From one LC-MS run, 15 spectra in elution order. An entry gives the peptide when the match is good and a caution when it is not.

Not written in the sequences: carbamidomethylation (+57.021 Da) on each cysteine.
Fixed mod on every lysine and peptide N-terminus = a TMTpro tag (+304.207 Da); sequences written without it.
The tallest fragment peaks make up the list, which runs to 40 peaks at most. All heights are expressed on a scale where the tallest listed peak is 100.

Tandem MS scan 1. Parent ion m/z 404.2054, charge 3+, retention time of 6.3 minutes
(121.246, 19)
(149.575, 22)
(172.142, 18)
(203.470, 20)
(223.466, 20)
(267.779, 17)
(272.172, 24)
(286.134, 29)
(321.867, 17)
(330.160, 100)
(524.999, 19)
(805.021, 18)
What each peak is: none
Peptide: unknown

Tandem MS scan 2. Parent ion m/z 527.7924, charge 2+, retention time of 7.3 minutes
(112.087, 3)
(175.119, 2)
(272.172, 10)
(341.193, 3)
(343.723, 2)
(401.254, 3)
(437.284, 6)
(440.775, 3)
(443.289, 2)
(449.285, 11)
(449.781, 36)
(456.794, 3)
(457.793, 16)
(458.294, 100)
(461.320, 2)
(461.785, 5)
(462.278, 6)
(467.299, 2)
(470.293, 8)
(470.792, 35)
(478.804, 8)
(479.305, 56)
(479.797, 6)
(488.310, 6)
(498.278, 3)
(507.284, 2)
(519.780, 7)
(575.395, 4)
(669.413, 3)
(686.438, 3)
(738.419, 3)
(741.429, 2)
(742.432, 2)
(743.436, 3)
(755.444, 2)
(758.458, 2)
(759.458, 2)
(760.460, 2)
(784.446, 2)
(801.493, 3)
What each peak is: none
Peptide: no reliable match

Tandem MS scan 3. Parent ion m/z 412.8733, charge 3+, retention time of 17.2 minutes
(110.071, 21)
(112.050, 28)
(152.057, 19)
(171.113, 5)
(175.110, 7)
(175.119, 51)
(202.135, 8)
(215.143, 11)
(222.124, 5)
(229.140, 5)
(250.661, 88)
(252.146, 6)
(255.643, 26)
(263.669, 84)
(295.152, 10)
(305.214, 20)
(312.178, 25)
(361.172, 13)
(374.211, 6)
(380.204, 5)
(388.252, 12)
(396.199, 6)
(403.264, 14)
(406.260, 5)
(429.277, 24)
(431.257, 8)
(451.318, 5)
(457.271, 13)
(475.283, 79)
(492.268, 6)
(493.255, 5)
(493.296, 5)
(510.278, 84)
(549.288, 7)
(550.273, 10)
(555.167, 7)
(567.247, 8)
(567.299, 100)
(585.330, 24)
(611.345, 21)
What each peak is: 175.119 y1, 312.178 y2, 510.278 y4, 255.643 y4++, 567.299 y5, 222.124 y6+++, 406.260 b1, 295.152 y2-NH3, 396.199 y3-NH3, 492.268 y4-H2O, 493.255 y4-NH3, 549.288 y5-H2O, 550.273 y5-NH3, 475.283 b2-H3PO4, 110.071 immonium H, 305.214 whole tag
Peptide: TS[+79.9663]PGPTHR
Estimated confidence: good
Could also be: n/a
Modifications: phosphorylation on S2
Monoisotopic mass: 1235.5984 Da
Error: -0.3 ppm
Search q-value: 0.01

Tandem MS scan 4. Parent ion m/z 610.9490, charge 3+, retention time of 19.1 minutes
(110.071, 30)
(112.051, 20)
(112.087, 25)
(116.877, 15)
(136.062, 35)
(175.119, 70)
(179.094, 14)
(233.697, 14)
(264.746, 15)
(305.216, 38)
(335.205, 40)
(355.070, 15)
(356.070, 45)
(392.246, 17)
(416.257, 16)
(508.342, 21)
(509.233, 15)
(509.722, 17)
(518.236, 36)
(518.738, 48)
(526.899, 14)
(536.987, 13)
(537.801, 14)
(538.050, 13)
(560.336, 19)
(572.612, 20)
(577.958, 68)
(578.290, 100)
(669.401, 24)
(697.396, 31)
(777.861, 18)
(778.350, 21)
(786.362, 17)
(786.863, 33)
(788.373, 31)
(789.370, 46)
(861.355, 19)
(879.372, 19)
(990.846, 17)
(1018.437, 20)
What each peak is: none
Peptide: none found

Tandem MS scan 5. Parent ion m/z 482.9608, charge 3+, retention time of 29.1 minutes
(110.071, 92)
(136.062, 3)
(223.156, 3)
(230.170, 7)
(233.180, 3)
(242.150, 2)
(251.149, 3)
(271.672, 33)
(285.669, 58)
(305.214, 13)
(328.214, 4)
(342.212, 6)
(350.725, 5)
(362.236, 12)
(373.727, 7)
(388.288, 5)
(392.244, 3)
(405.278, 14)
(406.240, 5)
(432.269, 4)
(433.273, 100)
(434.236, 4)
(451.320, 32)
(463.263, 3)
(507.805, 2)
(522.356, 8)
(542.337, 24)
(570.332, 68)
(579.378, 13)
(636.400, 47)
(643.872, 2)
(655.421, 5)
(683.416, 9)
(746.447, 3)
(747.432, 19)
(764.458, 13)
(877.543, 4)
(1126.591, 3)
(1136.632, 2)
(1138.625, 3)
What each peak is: 451.320 y1, 522.356 y2, 579.378 y3, 636.400 y4, 305.214 whole tag
Peptide: IIS[+79.9663]IGGAK
Estimated confidence: speculative
Could also be: LIS[+79.9663]IGGAK, speculative

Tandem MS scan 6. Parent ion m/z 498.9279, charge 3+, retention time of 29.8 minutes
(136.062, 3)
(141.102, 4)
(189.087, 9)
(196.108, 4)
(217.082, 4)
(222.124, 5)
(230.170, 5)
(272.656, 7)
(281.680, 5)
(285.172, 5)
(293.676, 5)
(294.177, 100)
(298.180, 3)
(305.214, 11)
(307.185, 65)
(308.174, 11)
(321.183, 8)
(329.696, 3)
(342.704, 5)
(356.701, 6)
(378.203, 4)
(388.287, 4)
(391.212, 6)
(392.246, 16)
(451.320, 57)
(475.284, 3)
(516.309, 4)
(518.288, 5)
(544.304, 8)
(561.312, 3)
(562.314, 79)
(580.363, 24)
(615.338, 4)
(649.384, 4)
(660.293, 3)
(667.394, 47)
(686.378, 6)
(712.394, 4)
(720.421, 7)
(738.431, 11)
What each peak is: none
Peptide: none found

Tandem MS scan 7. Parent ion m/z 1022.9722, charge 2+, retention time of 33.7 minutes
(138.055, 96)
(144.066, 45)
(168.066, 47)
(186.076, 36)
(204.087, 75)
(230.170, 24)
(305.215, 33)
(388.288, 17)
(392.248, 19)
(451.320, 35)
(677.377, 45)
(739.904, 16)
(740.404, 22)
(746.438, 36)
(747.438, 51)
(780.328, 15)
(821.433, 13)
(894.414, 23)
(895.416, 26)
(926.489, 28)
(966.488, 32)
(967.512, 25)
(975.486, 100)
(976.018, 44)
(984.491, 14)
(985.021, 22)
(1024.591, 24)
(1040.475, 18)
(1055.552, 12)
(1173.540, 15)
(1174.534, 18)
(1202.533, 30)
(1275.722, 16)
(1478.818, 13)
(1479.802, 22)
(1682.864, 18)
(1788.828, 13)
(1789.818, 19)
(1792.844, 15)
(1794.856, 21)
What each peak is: none
Peptide: unidentified

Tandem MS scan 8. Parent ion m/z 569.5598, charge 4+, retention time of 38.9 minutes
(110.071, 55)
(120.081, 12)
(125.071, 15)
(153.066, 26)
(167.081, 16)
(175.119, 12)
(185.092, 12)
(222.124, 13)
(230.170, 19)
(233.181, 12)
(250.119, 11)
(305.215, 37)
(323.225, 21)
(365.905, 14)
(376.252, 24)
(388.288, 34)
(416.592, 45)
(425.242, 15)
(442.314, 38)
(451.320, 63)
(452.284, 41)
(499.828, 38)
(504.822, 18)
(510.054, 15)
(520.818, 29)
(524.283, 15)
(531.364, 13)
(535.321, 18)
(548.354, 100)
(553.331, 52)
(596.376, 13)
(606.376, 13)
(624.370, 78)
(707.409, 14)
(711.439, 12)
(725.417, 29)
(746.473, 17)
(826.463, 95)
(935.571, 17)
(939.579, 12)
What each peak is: none
Peptide: no confident match

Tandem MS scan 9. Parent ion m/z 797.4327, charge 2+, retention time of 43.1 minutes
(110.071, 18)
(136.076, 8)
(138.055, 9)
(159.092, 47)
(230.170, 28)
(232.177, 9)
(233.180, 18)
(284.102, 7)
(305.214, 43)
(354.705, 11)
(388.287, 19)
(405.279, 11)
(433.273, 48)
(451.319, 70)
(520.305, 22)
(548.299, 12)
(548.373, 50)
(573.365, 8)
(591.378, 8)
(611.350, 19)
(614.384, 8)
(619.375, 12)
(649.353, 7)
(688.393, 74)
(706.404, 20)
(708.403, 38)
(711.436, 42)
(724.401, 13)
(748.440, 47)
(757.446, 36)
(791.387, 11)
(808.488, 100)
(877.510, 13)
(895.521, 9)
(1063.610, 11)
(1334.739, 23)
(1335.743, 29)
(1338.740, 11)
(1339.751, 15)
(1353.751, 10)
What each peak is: 451.319 y1, 614.384 y2, 711.436 y3, 808.488 y4, 433.273 b1, 520.305 b2, 619.375 b3, 877.510 y5-H3PO4, 1063.610 y7-H3PO4, 688.393 b4-H3PO4, 405.279 a1, 591.378 a3, 748.440 precursor-H3PO4++, 136.076 immonium Y, 305.214 whole tag
Peptide: QSVS[+79.9663]PPYK
Estimated confidence: firm
Could also be: n/a
Modifications: phosphorylation on S4
Monoisotopic mass: 1592.8461 Da
Error: +3.0 ppm
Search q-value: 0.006

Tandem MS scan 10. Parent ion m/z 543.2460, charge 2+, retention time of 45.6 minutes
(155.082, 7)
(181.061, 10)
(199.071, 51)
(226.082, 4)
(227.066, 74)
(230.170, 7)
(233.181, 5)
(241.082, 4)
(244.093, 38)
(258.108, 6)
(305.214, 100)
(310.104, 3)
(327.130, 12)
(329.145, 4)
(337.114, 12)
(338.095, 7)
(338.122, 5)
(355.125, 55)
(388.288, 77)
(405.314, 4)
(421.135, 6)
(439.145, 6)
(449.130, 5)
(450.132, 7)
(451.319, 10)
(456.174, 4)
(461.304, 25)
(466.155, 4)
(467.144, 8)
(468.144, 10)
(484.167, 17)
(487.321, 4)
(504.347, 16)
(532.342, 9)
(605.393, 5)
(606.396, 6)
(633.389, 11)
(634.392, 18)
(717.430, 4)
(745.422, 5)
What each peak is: none
Peptide: no confident match

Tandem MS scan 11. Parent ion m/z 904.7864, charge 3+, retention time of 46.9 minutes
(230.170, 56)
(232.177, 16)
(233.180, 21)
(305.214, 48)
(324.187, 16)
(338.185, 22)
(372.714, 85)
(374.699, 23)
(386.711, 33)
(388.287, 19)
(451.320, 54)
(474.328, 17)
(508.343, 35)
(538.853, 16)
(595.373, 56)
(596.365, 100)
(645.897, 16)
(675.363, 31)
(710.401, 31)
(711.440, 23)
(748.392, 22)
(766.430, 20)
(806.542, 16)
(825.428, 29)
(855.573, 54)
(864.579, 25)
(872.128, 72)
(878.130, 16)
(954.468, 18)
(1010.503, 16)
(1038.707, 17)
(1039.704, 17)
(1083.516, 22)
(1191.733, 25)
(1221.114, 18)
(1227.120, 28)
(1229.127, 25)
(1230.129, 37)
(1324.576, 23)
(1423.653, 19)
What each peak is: none
Peptide: no peptide assigned

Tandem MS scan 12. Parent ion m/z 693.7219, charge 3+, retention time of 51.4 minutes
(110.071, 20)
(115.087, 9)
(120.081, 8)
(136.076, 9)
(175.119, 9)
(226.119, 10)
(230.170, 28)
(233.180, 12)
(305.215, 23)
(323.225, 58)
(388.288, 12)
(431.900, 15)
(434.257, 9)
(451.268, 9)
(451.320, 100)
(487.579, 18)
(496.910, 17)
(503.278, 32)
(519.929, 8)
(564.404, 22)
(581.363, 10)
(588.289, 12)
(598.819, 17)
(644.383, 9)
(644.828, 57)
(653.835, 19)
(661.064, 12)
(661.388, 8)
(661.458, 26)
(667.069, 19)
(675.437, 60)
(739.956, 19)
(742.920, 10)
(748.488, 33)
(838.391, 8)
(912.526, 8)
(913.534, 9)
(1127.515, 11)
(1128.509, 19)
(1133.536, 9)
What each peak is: none
Peptide: no reliable match

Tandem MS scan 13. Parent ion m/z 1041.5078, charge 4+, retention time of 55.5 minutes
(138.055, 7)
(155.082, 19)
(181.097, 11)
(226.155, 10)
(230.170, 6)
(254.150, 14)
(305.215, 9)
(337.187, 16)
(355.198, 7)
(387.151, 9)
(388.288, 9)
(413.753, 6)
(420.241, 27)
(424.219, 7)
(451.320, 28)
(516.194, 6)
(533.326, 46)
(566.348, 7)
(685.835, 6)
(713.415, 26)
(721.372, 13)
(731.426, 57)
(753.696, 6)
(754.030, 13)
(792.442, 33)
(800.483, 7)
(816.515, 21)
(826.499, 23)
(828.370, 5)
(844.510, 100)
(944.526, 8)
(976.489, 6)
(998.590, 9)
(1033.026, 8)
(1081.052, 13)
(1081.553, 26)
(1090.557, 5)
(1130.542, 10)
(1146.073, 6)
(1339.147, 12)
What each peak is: none
Peptide: no reliable match

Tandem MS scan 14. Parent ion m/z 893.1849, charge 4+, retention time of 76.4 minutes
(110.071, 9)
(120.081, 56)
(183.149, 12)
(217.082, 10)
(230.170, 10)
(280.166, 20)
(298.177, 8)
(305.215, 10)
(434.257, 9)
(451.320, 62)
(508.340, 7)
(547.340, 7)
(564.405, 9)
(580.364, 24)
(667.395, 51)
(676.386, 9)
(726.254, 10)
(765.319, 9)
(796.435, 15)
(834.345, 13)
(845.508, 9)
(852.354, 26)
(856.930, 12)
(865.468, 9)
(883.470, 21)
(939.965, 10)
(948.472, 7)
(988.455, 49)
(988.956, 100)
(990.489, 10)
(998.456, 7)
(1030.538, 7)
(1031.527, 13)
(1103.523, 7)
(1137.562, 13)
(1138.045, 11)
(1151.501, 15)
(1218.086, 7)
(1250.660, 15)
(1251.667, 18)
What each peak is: none
Peptide: no peptide assigned

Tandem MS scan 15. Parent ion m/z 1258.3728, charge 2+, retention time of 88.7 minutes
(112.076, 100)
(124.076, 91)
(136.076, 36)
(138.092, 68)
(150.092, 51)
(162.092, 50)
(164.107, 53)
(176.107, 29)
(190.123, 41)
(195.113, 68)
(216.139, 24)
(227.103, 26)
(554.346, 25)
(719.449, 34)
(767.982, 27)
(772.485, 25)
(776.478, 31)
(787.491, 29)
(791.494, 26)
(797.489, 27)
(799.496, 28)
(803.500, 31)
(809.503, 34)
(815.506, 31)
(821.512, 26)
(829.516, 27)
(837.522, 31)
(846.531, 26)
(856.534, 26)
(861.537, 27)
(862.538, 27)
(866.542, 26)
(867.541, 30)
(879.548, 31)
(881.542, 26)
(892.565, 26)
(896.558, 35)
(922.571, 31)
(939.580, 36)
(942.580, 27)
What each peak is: none
Peptide: no reliable match

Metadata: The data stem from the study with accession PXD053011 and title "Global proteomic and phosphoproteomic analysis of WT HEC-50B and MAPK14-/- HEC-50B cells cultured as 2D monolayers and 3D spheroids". Material from Homo sapiens was analysed. CSK lysis, reduction/alkylation, LysC/trypsin digestion, TMTpro 16plex labelling, pooling, high pH reversed-phase fractionation, Fe-NTA phosphopeptide enrichment; nanoLC on Aurora C18, 100 min gradient, Orbitrap Exploris 480 turboTMTpro, HCD. Proteins were proteolysed with trypsin. Fragmentation: HCD; instrument: Orbitrap Exploris 480.